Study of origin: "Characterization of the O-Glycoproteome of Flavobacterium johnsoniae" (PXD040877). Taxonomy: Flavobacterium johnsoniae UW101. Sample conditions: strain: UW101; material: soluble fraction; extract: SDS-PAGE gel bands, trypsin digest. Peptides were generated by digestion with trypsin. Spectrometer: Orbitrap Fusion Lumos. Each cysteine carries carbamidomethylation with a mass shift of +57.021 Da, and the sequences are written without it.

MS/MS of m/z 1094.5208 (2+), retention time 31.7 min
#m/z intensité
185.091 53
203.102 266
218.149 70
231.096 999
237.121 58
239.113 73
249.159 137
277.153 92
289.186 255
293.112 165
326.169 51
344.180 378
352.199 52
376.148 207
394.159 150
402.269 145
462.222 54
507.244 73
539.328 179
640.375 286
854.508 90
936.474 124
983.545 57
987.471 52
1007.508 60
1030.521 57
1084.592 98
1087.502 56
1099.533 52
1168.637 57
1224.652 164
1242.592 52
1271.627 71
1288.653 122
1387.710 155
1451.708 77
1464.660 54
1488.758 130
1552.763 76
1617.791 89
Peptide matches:
#1 TEIYETYGM(ox)TETITHIAAK | very high
Share of listed intensity explained: 85%
Bond coverage: 14 of 18
From protein: Acyl-CoA synthetase (AMP-forming)/AMP-acid ligase II-like protein (Fjoh_4782, A5FAI7)
Residues: 183-201
Interpreted peaks: 231.096 b2, 344.180 b3, 640.375 y6, 203.102 a2, 289.186 y3, 376.148 internal YET-18, 539.328 y5, 293.112 internal YE, 1224.652 y12-64, 1387.710 y13-64, 394.159 internal YET, 402.269 y4, 249.159 internal IY-28, 1488.758 y14-64, 1288.653 y12, 1084.592 y10, 277.153 internal IY, 854.508 y8, 1451.708 y13, 1552.763 y14, 507.244 b4, 239.113 internal TH, 1271.627 y12-17, 218.149 y2, 983.545 y9, 352.199 internal ITH, 326.169 b3-18